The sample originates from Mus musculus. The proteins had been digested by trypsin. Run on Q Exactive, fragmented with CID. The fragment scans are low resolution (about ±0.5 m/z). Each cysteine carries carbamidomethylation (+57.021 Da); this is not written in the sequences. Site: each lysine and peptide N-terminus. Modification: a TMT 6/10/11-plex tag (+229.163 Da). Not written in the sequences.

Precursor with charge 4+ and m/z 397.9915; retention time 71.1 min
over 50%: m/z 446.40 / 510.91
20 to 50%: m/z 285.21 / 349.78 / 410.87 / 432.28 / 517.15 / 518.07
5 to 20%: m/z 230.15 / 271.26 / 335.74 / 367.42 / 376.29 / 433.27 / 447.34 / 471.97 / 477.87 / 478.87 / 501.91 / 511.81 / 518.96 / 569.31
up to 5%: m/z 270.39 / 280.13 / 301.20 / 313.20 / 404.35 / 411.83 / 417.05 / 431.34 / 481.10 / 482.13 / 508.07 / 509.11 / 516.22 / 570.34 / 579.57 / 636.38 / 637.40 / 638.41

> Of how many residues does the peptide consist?
8 residues.

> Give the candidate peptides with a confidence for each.
AMHEASKK (very strong, 99%)

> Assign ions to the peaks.
285.21,b3++
301.20,b1
349.78,b4++
376.29,y1
404.35,a2
410.87,y3++
432.28,b2
433.27,b2 iso1
446.40,y4++
501.91,y5-H2O++
510.91,y5++
569.31,b3
570.34,b3 iso1

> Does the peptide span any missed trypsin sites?
Missed cleavage count: 1; located after K7.

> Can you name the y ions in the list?
y1, y3, y4 and y5.

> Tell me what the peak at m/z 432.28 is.
It is b2 at m/z 432.28: the first 2 residues (AM), charge 1+.